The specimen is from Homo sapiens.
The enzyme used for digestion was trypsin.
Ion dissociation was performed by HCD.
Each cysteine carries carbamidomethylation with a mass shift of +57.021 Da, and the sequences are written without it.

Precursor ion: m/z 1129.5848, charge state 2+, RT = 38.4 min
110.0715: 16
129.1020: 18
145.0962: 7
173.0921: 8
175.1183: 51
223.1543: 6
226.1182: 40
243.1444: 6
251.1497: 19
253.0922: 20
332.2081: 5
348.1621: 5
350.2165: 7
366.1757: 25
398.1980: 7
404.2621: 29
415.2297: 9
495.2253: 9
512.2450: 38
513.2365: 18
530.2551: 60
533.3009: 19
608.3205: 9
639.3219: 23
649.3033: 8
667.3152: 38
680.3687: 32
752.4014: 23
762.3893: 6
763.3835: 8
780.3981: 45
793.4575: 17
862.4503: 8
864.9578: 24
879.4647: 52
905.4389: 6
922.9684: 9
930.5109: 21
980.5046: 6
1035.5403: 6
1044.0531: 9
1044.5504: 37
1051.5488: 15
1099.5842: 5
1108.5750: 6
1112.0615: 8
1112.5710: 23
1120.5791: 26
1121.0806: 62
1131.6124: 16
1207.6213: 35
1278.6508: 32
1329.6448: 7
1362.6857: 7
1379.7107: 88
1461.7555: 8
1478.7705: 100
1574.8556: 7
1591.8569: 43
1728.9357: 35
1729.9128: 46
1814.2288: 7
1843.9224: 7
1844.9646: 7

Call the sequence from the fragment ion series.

The precursor sits at m/z 1129.5848 with charge 2+, so the neutral mass is 2257.155 Da.

y-ion ladder, read starting at the C-terminus, from H2O plus a proton (19.018):
y1 175.1183: +156.1005 = R
y3 404.2621: +229.1438 = a mass that would fit K + T
y4 533.3009: +129.0388 = E
y5 680.3687: +147.0678 = F
y6 793.4575: +113.0888 = L/I
y7 930.5109: +137.0534 = H
y8 1044.5504: +114.0395 = N
y9 1207.6213: +163.0709 = Y
y10 1278.6508: +71.0295 = A
y11 1379.7107: +101.0599 = T
y12 1478.7705: +99.0598 = V
y13 1591.8569: +113.0864 = L/I
y14 1728.9357: +137.0788 = H
MH+ minus the last y ion: 529.23 = residues not identified by this step

Reading the b ions from the N-terminus, with a proton (1.007) as the start:
b2 173.0921: +172.0848 = a mass that would fit A + T
b4 415.2297: +242.1376 = a mass that would fit E + L/I, or K + N
b5 530.2551: +115.0254 = D
b6 667.3152: +137.0601 = H
b7 780.3981: +113.0829 = L/I
b8 879.4647: +99.0666 = V
b9 980.5046: +101.0399 = T
b10 1051.5488: +71.0442 = A

These singly charged ions give only part of the sequence: [172.0848 Da][242.1376 Da]DHLVTAYNHLFE[229.1438 Da]R. Read L as L or I.

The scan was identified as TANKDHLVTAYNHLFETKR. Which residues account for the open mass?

172.0848 Da is TA, whose residues add up to 172.085.
242.1376 Da is NK, whose residues add up to 242.138.
229.1438 Da is TK, whose residues add up to 229.143.
Its calculated mass is 2257.160 Da, and the precursor gives 2257.155.

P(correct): 0.99
Fragment annotation:
mz,ion
175.12,y1 +R
404.26,y3 +TK
533.30,y4 +E
680.37,y5 +F
793.46,y6 +L
930.51,y7 +H
1044.55,y8 +N
1207.62,y9 +Y
1278.65,y10 +A
1379.71,y11 +T
1478.77,y12 +V
1591.86,y13 +L
1728.94,y14 +H
864.96,y14^2
1843.92,y15 +D
173.09,b2 +TA
415.23,b4 +NK
530.26,b5 +D
667.32,b6 +H
780.40,b7 +L
879.46,b8 +V
980.50,b9 +T
1051.55,b10 +A
1362.69,y11-NH3
1461.76,y12-NH3
398.20,b4-NH3
512.25,b5-H2O
513.24,b5-NH3
649.30,b6-H2O
762.39,b7-H2O
763.38,b7-NH3
862.45,b8-NH3
145.10,a2
639.32,a6
752.40,a7
1120.58,parent-H2O^2
1121.08,parent-NH3^2
223.15,internal HL-CO
243.14,internal NK
251.15,internal HL
253.09,internal DH
350.22,internal HLV
366.18,internal DHL
110.07,immonium H